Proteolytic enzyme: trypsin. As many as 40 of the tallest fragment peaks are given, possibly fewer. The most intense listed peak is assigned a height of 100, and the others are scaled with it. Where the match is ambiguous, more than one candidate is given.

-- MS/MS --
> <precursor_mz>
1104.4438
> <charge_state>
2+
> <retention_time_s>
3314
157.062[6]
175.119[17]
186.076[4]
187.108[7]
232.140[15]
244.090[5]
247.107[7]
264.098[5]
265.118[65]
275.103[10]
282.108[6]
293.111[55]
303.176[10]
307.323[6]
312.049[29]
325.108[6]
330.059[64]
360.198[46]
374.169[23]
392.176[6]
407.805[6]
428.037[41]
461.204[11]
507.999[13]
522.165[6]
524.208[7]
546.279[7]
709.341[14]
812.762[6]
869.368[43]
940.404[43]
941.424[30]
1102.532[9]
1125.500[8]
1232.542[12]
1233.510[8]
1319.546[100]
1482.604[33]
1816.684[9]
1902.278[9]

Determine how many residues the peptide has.
The peptide has 18 residues.

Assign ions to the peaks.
[(175.119, "y1 +R"), (232.140, "y2 +G"), (303.176, "y3 +A"), (360.198, "y4 +G"), (546.279, "y5 +W"), (709.341, "y6 +Y"), (869.368, "y7 +C(+57.02)"), (940.404, "y8 +A"), (1319.546, "y11 +SEY"), (1482.604, "y12 +Y"), (1816.684, "y15 +SSC(+57.02)"), (293.111, "b2 +EY"), (392.176, "b3 +V"), (275.103, "b2-H2O"), (374.169, "b3-H2O"), (461.204, "b4-H2O"), (265.118, "a2"), (187.108, "internal VS")]

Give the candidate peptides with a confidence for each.
EYVSSC(+57.02)YSEYAC(+57.02)YWGAGR
How sure: 0.99
Not ruled out: nothing close